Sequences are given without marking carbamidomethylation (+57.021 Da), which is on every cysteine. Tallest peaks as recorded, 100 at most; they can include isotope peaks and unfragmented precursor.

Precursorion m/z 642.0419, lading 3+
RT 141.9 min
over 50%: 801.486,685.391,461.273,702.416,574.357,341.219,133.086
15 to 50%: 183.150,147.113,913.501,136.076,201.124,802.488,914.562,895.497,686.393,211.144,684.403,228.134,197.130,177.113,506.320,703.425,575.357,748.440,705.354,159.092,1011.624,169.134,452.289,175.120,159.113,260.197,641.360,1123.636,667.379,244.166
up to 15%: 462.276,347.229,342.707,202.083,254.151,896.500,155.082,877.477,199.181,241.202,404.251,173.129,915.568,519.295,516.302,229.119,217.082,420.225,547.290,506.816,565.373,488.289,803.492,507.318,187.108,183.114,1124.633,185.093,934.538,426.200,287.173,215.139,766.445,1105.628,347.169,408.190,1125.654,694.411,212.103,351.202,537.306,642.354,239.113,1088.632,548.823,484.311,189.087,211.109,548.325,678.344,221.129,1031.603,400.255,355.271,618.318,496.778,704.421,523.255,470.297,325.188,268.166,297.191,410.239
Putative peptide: EVKLLESGGPLVQLGGSLK
How sure: near certain, 99%
Calculated monoisotopic mass: 1923.1041 Da | Error: -0.1 ppm | Bonds covered: 12 of 18 | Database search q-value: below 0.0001 | Order not fixed by the main ion series: E1-V2, K3-L4, L5-G9
Assignments:
ion	m/z
y1	147.113
int. GP	155.082
int. PL-CO	183.150
int. ES-CO	189.087
a2	201.124
int. SGG	202.083
b2-H2O	211.109
int. PL	211.144
int. GGP	212.103
int. ES	217.082
int. VQ	228.134
b2	229.119
y2	260.197
int. GPL	268.166
int. GGPL	325.188
int. LVQ	341.219
y7-H2O²⁺	342.707
y3	347.229
int. KLL	355.271
y4	404.251
b8-NH3²⁺	420.225
b4-H2O	452.289
y5	461.273
y5 M+1	462.276
b4	470.297
int. KLLE	484.311
b10-H2O²⁺	496.778
y10²⁺	506.320
y10²⁺ M+1	506.816
y10²⁺ M+2	507.318
b5-H2O	565.373
y6	574.357
y6 M+1	575.357
b13-NH3²⁺	667.379
y7-H2O	684.403
y7-NH3	685.391
y7-NH3 M+1	686.393
b6-H2O	694.411
y7	702.416
y7 M+1	703.425
y8	801.486
y8 M+1	802.488
y8 M+2	803.492
b9-H2O	895.497
b9-H2O M+1	896.500
b9	913.501
y9	914.562
y9 M+1	915.568
y10	1011.624
b11-H2O	1105.628
b11	1123.636
b11 M+1	1124.633

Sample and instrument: Proteolytic enzyme: trypsin. Tandem mass spectra were obtained on Q Exactive HF by means of HCD fragmentation.